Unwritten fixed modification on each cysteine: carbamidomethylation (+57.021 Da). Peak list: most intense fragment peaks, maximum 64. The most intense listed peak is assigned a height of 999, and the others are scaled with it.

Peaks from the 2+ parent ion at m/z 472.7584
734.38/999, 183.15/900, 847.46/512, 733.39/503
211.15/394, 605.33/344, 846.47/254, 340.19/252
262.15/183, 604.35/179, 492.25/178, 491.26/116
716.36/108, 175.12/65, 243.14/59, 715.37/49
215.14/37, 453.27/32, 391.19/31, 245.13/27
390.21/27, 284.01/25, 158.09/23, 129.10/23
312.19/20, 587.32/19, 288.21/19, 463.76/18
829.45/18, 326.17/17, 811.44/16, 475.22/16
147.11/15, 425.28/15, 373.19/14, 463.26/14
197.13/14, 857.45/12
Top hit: PLELTQ[Deamidated]SR
Confidence: 99%
Other candidates: none
Elemental formula: C40H69N11O15
Monoisotopic mass: 943.4975 Da
Error: +5.1 ppm
Share of listed intensity explained: 77%
Source protein: 6-phosphofructo-2-kinase/fructose-2,6-bisphosphatase 3 (PFKFB3, Q16875)
Observed mass: 943.502 Da
Peak annotations: 734.38 is y6 | 183.15 is a2 | 847.46 is y7 | 211.15 is b2 | 605.33 is y5 | 340.19 is b3 | 262.15 is y2 | 492.25 is y4 | 716.36 is y6-H2O | 175.12 is y1 | 243.14 is internal LE | 215.14 is internal LT | 453.27 is b4 | 391.19 is y3 | 245.13 is y2-NH3 | 158.09 is y1-NH3 | 312.19 is a3 | 587.32 is y5-H2O | 463.76 is parent-H2O 2+ | 829.45 is y7-H2O | 475.22 is y4-NH3 | 425.28 is a4 | 373.19 is y3-H2O | 197.13 is internal LT-H2O

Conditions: Species sampled: Homo sapiens. Proteins were proteolysed with trypsin. Acquired with HCD fragmentation.